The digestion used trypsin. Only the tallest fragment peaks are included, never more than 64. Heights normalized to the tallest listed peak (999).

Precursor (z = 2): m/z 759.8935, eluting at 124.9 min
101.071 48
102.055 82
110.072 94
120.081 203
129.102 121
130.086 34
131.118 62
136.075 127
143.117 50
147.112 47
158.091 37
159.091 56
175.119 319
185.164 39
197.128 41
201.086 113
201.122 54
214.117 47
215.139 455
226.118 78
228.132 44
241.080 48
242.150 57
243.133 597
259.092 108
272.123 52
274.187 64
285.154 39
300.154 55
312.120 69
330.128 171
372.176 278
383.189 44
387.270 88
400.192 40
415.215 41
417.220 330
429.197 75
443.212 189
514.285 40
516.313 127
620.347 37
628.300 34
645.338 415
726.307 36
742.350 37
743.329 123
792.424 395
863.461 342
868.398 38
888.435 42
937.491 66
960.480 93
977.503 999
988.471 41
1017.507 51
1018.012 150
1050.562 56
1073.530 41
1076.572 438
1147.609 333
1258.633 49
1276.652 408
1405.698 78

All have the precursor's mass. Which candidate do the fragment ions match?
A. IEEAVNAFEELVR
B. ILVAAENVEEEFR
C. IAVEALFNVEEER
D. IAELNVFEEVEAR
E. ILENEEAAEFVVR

Option A.

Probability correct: 99%
Interpreted peaks: {"175.119": "y(1) +R", "274.187": "y(2) +V", "387.270": "y(3) +L", "516.313": "y(4) +E", "792.424": "y(6) +FE", "863.461": "y(7) +A", "977.503": "y(8) +N", "1076.572": "y(9) +V", "1147.609": "y(10) +A", "1276.652": "y(11) +E", "1405.698": "y(12) +E", "243.133": "b(2) +IE", "372.176": "b(3) +E", "443.212": "b(4) +A", "158.091": "y(1)-NH3", "960.480": "y(8)-NH3", "1258.633": "y(11)-H2O", "215.139": "a(2)", "415.215": "a(4)", "201.086": "int EA", "214.117": "int VN", "241.080": "int EE-H2O", "259.092": "int EE", "285.154": "int AVN", "300.154": "int EAV", "312.120": "int EEA-H2O", "330.128": "int EEA", "429.197": "int EEAV", "102.055": "Imm-E", "120.081": "Imm-F"}